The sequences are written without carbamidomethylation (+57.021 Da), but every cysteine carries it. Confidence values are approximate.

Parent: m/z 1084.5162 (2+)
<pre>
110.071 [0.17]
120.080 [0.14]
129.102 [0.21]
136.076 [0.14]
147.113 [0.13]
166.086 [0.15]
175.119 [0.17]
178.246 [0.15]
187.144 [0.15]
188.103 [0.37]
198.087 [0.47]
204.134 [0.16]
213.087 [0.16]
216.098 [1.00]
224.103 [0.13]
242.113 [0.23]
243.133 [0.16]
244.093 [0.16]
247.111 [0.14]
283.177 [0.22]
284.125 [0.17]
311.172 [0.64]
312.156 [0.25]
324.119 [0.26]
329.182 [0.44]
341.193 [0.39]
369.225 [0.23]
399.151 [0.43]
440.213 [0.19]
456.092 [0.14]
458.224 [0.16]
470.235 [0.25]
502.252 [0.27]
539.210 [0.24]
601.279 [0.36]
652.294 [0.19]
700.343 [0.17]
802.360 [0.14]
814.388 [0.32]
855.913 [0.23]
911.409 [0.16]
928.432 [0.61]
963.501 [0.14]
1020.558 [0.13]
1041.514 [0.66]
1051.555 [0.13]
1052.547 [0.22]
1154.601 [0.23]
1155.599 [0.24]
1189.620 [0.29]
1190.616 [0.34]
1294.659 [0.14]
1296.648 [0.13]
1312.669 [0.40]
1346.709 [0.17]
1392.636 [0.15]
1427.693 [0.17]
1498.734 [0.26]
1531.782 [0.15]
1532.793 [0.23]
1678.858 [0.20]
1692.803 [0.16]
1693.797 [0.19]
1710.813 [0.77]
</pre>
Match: NTIEPDADGTIINNVMEHGK, confident, 99%
Formula: C90H146N26O34S
Calculated monoisotopic mass: 2167.0215 Da
Precursor mass error: -1.7 ppm
Share of listed intensity explained: 68%
Measured neutral mass: 2167.018 Da
Residues whose order the peaks leave open: N1-T2, P5-D6, G9-T10
Fragment annotation: 110.071 -> imm(H); 129.102 -> y1-H2O; 147.113 -> y1; 188.103 -> a2; 198.087 -> b2-H2O; 204.134 -> y2; 213.087 -> PD internal; 216.098 -> b2; 243.133 -> IE internal; 244.093 -> ADG internal; 284.125 -> PDA internal; 311.172 -> b3-H2O; 312.156 -> b3-NH3; 329.182 -> b3; 341.193 -> y3; 399.151 -> PDAD internal; 440.213 -> b4-H2O; 458.224 -> b4; 470.235 -> y4; 601.279 -> y5; 652.294 -> b6-H2O; 700.343 -> y6; 814.388 -> y7; 855.913 -> y16^2; 911.409 -> y8-NH3; 928.432 -> y8; 1041.514 -> y9; 1154.601 -> y10; 1155.599 -> y10 13C; 1294.659 -> y12-H2O; 1312.669 -> y12; 1427.693 -> y13; 1498.734 -> y14; 1692.803 -> y16-H2O; 1693.797 -> y16-NH3; 1710.813 -> y16

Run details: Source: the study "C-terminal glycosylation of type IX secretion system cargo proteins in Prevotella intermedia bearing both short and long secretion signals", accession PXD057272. Sample origin: Prevotella intermedia ATCC 25611 = DSM 20706. The sample: strain: ATCC 25611; medium: brain-heart infusion and tryptic soy broth with hemin, vitamin K and cysteine; time: 24 h growth. Proteolysis: trypsin. Data were collected on Orbitrap Fusion Lumos.